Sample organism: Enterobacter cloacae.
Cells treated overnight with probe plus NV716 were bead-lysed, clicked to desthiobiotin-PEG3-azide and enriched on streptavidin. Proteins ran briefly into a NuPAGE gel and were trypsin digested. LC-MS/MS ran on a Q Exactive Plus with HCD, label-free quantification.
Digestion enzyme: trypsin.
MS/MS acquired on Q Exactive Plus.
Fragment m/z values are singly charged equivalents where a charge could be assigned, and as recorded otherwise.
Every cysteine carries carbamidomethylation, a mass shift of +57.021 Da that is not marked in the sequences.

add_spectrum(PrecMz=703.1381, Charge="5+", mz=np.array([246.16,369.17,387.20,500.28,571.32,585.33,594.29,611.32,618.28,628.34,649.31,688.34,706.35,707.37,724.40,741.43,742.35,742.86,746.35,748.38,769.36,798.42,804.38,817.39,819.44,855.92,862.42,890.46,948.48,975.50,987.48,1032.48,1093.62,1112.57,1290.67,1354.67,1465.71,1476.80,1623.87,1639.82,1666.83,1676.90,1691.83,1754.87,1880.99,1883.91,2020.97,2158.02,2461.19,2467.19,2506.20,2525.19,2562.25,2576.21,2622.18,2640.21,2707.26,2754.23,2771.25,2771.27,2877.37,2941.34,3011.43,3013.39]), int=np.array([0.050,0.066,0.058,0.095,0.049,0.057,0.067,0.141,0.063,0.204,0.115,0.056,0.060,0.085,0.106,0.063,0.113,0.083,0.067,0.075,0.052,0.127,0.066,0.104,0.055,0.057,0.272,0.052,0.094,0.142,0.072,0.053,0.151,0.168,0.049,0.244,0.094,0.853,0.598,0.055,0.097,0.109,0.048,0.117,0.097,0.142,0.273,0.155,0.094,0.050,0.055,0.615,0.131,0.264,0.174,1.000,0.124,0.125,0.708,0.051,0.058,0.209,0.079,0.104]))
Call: K[+43.0058]TNLAGLMDGYFHHEASIEGGQHLNVNVM[+15.9949]NR
Est. probability: 0.80
Lower-ranked matches: [+43.0058]-KTNLAGLMDGYFHHEASIEGGQHLNVNVM[+15.9949]NR (0.05)
Observed mass: 3510.654 Da
Ions assigned for the first candidate:
| m/z | ion |
|---|---|
| 387.20 | b3+ |
| 500.28 | b4+ |
| 571.32 | b5+ |
| 611.32 | b6-NH3+ |
| 628.34 | b6+ |
| 649.31 | y5+ |
| 724.40 | b7-NH3+ |
| 741.43 | b7+ |
| 748.38 | y6+ |
| 798.42 | y7-CH4SO+ |
| 862.42 | y7+ |
| 975.50 | y8+ |
| 987.48 | b9+ |
| 1112.57 | y9+ |
| 1290.67 | y12-CH4SO+ |
| 1354.67 | b12+ |
| 1465.71 | y13-H2O+ |
| 1754.87 | y16+ |
| 1883.91 | y17+ |
| 2020.97 | y18+ |
| 2158.02 | b19+ |
| 2461.19 | y22-CH4SO+ |
| 2525.19 | y22+ |
| 2576.21 | y23-CH4SO+ |
| 2622.18 | y23-H2O+ |
| 2640.21 | y23+ |
| 2707.26 | y24-CH4SO+ |
| 2754.23 | y24-NH3+ |
| 2771.25 | y24+ |
| 2877.37 | y26-CH4SO+ |
| 2941.34 | y26+ |